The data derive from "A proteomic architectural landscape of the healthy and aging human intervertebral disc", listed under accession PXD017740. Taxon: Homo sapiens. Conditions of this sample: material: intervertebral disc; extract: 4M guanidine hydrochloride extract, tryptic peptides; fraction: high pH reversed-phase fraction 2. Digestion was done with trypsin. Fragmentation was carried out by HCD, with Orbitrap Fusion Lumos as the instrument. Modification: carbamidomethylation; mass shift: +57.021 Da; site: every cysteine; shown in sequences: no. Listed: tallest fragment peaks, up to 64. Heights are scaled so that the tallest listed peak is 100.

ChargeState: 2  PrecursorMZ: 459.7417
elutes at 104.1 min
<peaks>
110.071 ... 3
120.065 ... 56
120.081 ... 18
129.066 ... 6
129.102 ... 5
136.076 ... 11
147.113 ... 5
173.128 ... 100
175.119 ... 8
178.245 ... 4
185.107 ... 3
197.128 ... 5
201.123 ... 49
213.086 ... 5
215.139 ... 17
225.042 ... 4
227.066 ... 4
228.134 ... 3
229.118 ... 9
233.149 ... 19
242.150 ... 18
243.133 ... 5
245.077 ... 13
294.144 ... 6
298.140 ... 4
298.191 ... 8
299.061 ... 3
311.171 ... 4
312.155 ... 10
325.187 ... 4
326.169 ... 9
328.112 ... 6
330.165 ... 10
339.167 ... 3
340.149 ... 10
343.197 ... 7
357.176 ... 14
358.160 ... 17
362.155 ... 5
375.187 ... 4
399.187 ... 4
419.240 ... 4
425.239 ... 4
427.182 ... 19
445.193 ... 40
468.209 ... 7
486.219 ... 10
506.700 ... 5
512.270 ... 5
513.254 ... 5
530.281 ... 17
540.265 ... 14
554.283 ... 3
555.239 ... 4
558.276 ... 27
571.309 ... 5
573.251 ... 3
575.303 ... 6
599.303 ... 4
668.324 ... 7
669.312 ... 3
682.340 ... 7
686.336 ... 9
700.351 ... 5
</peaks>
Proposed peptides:
  SLEDLQLT | 99%
Modifications: none | Formula: C39H67N9O16 | Share of listed intensity explained: 72% | Backbone bonds with an ion: 6 of 7 | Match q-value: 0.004 | From protein: Lumican (LUM, P51884) | Location: 138-145 | Taxon: Homo sapiens | Neutral mass: 917.469 Da | Cleavage: one end was not made by the enzyme
Peaks accounted for:
  120.065 y1
  233.149 y2
  201.123 b2
  330.165 b3
  445.193 b4
  558.276 b5
  686.336 b6
  215.139 y2-18
  343.197 y3-18
  571.309 y5-18
  700.351 y6-18
  312.155 b3-18
  427.182 b4-18
  540.265 b5-18
  668.324 b6-18
  669.312 b6-17
  173.128 a2
  530.281 a5
  227.066 int. ED-18
  229.118 int. DL
  242.150 int. LQ
  243.133 int. LE
  245.077 int. ED
  340.149 int. LED-18
  357.176 int. DLQ
  358.160 int. LED
  486.219 int. EDLQ